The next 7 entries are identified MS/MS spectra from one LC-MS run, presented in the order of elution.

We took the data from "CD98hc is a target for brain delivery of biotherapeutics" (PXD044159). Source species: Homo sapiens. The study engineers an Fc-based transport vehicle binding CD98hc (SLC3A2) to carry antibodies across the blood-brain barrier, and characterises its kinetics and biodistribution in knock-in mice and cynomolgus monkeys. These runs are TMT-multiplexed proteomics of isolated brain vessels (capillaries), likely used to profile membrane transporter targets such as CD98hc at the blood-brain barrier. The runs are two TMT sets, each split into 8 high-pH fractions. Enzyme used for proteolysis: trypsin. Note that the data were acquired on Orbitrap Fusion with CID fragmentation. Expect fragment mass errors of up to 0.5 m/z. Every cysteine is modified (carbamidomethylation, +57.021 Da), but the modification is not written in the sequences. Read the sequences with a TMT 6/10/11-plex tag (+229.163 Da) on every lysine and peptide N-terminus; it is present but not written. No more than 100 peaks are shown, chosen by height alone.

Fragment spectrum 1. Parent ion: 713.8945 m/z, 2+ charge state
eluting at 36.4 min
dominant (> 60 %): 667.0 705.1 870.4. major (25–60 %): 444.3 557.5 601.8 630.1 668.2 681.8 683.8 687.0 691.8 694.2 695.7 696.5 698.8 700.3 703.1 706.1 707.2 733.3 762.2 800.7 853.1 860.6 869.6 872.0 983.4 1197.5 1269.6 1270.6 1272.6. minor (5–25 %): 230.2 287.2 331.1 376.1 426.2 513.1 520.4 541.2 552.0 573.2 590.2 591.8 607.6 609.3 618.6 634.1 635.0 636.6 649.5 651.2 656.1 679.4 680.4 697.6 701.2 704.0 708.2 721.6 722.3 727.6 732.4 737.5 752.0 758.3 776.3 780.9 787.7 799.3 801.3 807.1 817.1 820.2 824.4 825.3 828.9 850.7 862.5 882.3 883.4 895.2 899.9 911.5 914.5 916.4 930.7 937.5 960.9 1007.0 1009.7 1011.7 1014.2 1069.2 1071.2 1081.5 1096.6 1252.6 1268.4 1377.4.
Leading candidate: TIIHCLNGGGR
Reliability: 99%
Other candidates: none
Calculated mass: 1425.7714 Da; Mass error: +2.2 ppm; Share of listed intensity explained: 21%; Source protein: Receptor-type tyrosine-protein phosphatase kappa (PTPRK, Q15262); Residues: 1372-1382
Fragment matches: precursor-H2O(2+) at 705.1; y8 at 870.4; y9 at 983.4; b3 at 557.5; b4 at 694.2; b2 at 444.3; y7 at 733.3; y10 at 1096.6; b1 at 331.1; b7 at 1081.5; y6(2+) at 287.2; b10 at 1252.6; y6 at 573.2; b2-H2O at 426.2

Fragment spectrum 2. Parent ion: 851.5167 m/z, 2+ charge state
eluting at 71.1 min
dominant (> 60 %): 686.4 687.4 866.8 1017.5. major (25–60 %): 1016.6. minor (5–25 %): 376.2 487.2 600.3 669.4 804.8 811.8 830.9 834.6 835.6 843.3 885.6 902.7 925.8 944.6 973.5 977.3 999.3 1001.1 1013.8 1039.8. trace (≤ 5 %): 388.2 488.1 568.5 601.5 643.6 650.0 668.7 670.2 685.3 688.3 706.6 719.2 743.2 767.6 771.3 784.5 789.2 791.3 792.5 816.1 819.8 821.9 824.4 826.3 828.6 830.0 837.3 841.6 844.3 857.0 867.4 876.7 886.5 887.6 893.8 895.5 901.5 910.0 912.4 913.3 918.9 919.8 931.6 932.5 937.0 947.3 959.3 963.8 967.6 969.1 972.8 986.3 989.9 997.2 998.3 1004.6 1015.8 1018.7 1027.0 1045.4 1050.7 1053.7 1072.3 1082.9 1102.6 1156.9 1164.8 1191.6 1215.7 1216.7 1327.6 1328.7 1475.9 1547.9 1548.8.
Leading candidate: SAVITSLDPGRK
Reliability: 95%
Other candidates: none
Calculated mass: 1701.0191 Da; Mass error: -0.1 ppm; Share of listed intensity explained: 29%; Source protein: Tenascin-X (TNXB, P22105); Residues: 1114-1125
Fragment matches: y4 at 686.4; b8 at 1016.6; precursor-NH3(2+) at 843.3; b3 at 487.2; y4-NH3 at 669.4; y1 at 376.2; b4 at 600.3; b3+i at 488.1; b2 at 388.2; y8 at 1102.6; b7 at 901.5

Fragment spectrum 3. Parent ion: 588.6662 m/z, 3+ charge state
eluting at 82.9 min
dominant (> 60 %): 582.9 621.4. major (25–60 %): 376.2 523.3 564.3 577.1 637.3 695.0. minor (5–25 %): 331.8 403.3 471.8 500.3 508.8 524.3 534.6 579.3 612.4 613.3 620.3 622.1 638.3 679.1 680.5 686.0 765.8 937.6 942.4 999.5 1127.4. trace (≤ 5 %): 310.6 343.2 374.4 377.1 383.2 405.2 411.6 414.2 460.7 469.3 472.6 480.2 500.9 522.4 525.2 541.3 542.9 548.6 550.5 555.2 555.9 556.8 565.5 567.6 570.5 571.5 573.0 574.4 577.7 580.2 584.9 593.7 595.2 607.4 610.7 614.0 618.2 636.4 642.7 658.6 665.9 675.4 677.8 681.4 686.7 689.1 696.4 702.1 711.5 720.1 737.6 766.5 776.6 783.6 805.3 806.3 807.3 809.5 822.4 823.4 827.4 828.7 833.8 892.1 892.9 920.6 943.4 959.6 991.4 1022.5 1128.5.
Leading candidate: HIVTFDGQNFK
Reliability: 99%
Other candidates: none
Calculated mass: 1762.9772 Da; Mass error: -0.2 ppm; Share of listed intensity explained: 68%; Source protein: von Willebrand factor (VWF, P04275); Residues: 1957-1967
Fragment matches: precursor-H2O(3+) at 582.9; b9(2+) at 621.4; b8(2+) at 564.3; b10(2+) at 695.0; y1 at 376.2; y2 at 523.3; y3 at 637.3; b6(2+) at 471.8; b9-H2O(2+) at 612.4; b3 at 579.3; y3+i at 638.3; b4 at 680.5; b10-H2O(2+) at 686.0; y2+i at 524.3; b6 at 942.4; b8 at 1127.4; b7(2+) at 500.3; y3-NH3 at 620.3; b7 at 999.5; y1+i at 377.1; y7(2+) at 542.9; b5 at 827.4; y5 at 822.4; b4+i at 681.4; b3+i at 580.2; b6+i at 943.4; y6(2+) at 469.3; b2 at 480.2; y5+i at 823.4; b8+i at 1128.5

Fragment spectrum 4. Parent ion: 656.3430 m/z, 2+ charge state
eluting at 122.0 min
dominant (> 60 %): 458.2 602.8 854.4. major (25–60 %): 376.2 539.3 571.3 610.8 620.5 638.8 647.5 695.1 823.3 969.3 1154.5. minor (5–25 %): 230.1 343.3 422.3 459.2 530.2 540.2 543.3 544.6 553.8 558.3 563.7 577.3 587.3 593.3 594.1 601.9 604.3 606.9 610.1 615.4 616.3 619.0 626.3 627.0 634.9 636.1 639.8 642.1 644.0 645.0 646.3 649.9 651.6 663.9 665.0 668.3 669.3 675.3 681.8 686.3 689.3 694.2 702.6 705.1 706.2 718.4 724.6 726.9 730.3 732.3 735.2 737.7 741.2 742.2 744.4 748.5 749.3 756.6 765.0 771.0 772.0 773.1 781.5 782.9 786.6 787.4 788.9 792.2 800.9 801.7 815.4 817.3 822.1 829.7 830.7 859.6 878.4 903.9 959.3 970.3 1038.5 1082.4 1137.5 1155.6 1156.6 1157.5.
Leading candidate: LDIFCCVR
Reliability: 99%
Other candidates: none
Calculated mass: 1310.6678 Da; Mass error: +2.8 ppm; Share of listed intensity explained: 24%; Source protein: NPC intracellular cholesterol transporter 1 (NPC1, O15118); Residues: 795-802
Fragment matches: y6 at 854.4; b2 at 458.2; precursor-H2O(2+) at 647.5; b3 at 571.3; y7 at 969.3; y5 at 741.2; b6 at 1038.5; b4 at 718.4; b7 at 1137.5; b1 at 343.3; b5 at 878.4; a3 at 543.3; b2+i at 459.2; y7+i at 970.3

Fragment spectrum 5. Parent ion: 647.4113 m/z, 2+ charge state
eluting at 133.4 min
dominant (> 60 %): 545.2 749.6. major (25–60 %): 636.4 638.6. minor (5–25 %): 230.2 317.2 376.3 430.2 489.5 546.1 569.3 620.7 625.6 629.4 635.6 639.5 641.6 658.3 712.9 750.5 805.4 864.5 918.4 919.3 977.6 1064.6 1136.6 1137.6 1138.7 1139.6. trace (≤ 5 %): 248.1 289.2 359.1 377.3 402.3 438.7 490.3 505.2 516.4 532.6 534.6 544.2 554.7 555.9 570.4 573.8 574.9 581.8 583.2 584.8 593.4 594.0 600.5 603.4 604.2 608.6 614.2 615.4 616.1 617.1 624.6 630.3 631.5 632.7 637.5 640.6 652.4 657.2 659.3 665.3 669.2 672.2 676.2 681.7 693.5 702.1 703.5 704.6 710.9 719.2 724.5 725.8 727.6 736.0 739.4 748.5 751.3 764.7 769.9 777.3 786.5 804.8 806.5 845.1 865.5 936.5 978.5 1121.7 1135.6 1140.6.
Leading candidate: SLDIFIK
Reliability: 99%
Other candidates: none
Calculated mass: 1292.8110 Da; Mass error: -2.3 ppm; Share of listed intensity explained: 57%; Source protein: HEAT repeat-containing protein 1 (HEATR1, Q9H583); Residues: 1081-1087
Fragment matches: b3 at 545.2; y4 at 749.6; precursor-H2O(2+) at 638.6; y3 at 636.4; y1 at 376.3; b5 at 805.4; y2 or y6(2+) at 489.5; b4 at 658.3; b6 at 918.4; y5 at 864.5; y6 at 977.6; y4+i at 750.5; b1 at 317.2; b3+i at 546.1; b2 at 430.2; b6+i at 919.3; a2 at 402.3; b5+i at 806.5; y5+i at 865.5; y3+i at 637.5; a1 at 289.2; b4+i at 659.3; y1+i at 377.3; y6+i at 978.5

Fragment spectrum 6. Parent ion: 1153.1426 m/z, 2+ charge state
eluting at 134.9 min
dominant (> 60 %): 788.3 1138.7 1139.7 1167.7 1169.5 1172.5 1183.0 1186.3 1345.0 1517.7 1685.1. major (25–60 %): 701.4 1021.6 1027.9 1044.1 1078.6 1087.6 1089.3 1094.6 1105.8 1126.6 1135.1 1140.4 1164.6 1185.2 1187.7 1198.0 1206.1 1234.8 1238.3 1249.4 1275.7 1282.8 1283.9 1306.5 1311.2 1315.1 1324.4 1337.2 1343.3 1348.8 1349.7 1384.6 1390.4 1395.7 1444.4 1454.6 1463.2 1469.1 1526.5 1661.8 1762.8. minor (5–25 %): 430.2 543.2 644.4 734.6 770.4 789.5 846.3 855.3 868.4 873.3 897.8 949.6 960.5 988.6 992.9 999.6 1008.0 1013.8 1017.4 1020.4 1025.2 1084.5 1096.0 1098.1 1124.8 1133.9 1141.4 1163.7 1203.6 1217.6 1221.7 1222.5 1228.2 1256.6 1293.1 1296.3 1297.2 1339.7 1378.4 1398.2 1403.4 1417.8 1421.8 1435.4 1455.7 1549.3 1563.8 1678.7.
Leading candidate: VTITGSPAATQAAQYLISQR
Reliability: 90%
Other candidates: none
Calculated mass: 2304.2640 Da; Mass error: +2.9 ppm; Share of listed intensity explained: 13%; Source protein: RNA-binding protein Nova-2 (NOVA2, Q9UNW9); Residues: 457-476
Fragment matches: y14 at 1517.7; b6 at 788.3; y16 at 1661.8; y17 at 1762.8; b5 at 701.4; b6+i at 789.5; b4 at 644.4; b2 at 430.2; b3 at 543.2; y8-H2O at 960.5; a9 at 999.6; b11 at 1256.6; b6-H2O at 770.4

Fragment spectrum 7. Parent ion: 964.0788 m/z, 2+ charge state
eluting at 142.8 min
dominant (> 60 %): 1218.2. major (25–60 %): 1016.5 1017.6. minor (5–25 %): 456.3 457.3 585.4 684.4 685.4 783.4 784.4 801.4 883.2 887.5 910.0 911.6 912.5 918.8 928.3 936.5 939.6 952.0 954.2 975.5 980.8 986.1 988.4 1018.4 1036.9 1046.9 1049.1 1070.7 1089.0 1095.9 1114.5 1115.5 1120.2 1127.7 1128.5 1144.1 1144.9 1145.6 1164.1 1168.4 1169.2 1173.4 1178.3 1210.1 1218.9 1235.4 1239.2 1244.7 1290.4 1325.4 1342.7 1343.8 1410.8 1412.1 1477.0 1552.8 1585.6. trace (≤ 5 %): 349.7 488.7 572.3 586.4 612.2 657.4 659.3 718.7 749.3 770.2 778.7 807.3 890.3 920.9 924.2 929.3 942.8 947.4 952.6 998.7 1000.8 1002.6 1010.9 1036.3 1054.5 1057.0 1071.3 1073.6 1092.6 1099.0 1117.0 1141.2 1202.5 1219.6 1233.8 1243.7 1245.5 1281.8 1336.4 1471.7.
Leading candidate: LLEVVQPCLQAAK
Reliability: 90%
Other candidates: none
Calculated mass: 1926.1378 Da; Mass error: +2.7 ppm; Share of listed intensity explained: 16%; Source protein: E3 ubiquitin-protein ligase HUWE1 (HUWE1, Q7Z6Z7); Residues: 1560-1572
Fragment matches: y7 at 1016.5; b4 at 684.4; b6 at 911.6; y8-NH3 at 1127.7; b5 at 783.4; y10 at 1342.7; b3 at 585.4; b4+i at 685.4; b2 at 456.3; y9 at 1243.7; b9 at 1281.8; y11 at 1471.7